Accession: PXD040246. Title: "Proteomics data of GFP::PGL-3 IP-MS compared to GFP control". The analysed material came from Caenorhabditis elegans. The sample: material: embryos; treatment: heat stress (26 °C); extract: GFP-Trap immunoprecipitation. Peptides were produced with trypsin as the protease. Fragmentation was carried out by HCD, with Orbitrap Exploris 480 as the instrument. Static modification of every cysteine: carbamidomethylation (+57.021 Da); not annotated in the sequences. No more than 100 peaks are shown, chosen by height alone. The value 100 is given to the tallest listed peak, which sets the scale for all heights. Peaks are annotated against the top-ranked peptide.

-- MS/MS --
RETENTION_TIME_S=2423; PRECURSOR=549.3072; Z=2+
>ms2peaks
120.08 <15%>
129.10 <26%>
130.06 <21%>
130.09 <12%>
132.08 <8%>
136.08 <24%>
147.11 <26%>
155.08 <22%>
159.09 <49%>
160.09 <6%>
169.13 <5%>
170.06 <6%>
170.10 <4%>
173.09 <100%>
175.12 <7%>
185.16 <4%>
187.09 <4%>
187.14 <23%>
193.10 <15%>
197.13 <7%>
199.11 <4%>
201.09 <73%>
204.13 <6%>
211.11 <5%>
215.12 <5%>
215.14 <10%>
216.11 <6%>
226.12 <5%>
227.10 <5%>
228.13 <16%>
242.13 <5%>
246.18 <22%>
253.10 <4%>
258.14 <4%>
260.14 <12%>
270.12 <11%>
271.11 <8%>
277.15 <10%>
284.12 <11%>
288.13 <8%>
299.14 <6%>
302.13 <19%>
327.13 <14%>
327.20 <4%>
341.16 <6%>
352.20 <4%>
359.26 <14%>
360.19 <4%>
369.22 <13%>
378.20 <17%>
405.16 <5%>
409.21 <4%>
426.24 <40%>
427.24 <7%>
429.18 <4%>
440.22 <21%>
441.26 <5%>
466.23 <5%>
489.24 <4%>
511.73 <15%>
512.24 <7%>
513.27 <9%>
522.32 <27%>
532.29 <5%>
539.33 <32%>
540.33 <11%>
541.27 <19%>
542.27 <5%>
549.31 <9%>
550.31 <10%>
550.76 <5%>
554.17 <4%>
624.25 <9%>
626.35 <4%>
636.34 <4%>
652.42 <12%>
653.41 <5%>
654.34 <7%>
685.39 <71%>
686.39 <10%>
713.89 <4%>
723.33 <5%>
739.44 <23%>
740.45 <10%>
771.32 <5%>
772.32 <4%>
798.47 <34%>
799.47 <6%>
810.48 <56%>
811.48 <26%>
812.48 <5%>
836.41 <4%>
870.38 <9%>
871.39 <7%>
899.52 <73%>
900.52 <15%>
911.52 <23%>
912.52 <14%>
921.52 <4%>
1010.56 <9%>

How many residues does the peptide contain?
10 residues long.

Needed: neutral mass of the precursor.
1096.600 Da, where the mass equals 2 times (m/z − 1.00728).

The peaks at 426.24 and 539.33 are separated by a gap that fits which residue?
The spacing comes out at 113.09. That corresponds to leucine or isoleucine (L/I), residue mass 113.08.

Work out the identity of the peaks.
y1 +R 175.12 | y3 +PP 369.22 | y4 +G 426.24 | y5 +I 539.33 | y6 +I 652.42 | y7 +S 739.44 | y8 +A 810.48 | y9 +T 911.52 | b2 +WT 288.13 | y3-NH3 352.20 | y4-NH3 409.21 | b2-H2O 270.12 | b3-H2O 341.16 | b5-H2O 541.27 | a2 260.14 | W immonium 159.09 | W immonium isotope 160.09 | y4 isotope 427.24 | y5 isotope 540.33 | b5-H2O isotope 542.27 | y6 isotope 653.41 | y7 isotope 740.45 | y8 isotope 811.48 | y8 2nd isotope 812.48 | y9 isotope 912.52

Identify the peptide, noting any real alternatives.
WTASIIGPPR, almost certain

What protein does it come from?
Ubiquitin-conjugating enzyme E2 variant 1 (uev-1, O45495), residues 41 to 50.

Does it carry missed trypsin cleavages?
None were missed.